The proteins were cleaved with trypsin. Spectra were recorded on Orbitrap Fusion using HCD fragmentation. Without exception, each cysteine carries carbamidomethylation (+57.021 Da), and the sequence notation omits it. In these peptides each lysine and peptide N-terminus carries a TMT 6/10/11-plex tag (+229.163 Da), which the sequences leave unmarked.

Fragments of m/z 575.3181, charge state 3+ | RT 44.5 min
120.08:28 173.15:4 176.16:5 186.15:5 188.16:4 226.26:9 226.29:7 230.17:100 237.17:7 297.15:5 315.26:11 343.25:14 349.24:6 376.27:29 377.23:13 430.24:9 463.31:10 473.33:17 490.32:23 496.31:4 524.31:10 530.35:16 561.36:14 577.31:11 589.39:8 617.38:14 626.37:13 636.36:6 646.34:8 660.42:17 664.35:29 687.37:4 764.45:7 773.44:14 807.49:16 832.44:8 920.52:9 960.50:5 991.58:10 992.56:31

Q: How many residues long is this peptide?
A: 12 amino acid residues.

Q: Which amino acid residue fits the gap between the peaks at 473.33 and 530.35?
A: The gap amounts to 57.02; the matching residue is glycine (G) at residue mass 57.02.

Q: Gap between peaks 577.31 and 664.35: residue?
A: A difference of 87.04 is observed; it matches serine (S), residue mass 87.03.

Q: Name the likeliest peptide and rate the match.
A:
  AEFSPAQFSGPK (firm, 99%)

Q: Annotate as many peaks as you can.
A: cleaved tag (230.17), y1 (376.27), b4 (664.35), imm(F) (120.08), y2 (473.33), y3 (530.35), y4 (617.38), b3 (577.31), b2 (430.24), b6 (832.44), b4-H2O (646.34), y5 (764.45), y2^2 (237.17), a4 (636.36), b7 (960.50), int. PAQ (297.15)

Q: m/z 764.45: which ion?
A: m/z 764.45 is identified as y5, representing the last 5 residues (FSGPK), charge 1+.